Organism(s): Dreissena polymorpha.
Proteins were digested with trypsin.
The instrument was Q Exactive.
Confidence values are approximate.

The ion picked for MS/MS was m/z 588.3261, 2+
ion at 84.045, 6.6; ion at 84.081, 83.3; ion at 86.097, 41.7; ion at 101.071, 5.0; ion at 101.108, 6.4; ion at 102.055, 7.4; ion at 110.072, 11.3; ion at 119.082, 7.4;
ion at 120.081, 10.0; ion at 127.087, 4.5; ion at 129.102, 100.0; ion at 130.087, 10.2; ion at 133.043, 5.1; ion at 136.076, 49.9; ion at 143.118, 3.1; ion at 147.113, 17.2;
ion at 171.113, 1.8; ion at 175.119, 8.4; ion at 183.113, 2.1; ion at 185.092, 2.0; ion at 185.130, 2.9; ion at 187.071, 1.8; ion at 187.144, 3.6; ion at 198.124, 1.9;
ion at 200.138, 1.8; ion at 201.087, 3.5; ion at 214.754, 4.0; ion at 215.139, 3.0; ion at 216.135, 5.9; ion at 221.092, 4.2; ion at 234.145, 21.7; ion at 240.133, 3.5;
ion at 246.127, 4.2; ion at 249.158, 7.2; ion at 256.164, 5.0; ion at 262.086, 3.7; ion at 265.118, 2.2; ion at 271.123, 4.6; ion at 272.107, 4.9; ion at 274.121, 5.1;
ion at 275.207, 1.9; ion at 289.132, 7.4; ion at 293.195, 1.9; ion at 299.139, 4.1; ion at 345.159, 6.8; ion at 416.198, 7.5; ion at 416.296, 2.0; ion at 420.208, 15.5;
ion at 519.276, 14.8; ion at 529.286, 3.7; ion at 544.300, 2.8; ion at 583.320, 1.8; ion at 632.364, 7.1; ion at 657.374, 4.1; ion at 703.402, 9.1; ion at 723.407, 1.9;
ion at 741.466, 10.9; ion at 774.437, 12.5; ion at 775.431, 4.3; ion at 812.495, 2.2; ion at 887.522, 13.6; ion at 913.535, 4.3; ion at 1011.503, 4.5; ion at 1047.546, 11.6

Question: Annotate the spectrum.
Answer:
147.113  y1 +K
234.145  y2 +S
420.208  y4 +GE
519.276  y5 +V
632.364  y6 +I
703.402  y7 +A
774.437  y8 +A
887.522  y9 +L
1047.546  y10 +C(cam)
289.132  b2 +KC(cam)
544.300  b5 +LAA
657.374  b6 +I
129.102  y1-H2O
130.087  y1-NH3
216.135  y2-H2O
271.123  b2-H2O
272.107  b2-NH3
101.108  a1
256.164  LAA internal
345.159  C(cam)LA internal
416.198  C(cam)LAA internal
84.045  immonium E-H2O
84.081  immonium K-NH3
86.097  immonium L/I
102.055  immonium E
133.043  immonium C(cam)

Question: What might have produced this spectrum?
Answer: {"KC(cam)LAAIVGESK": "99%"}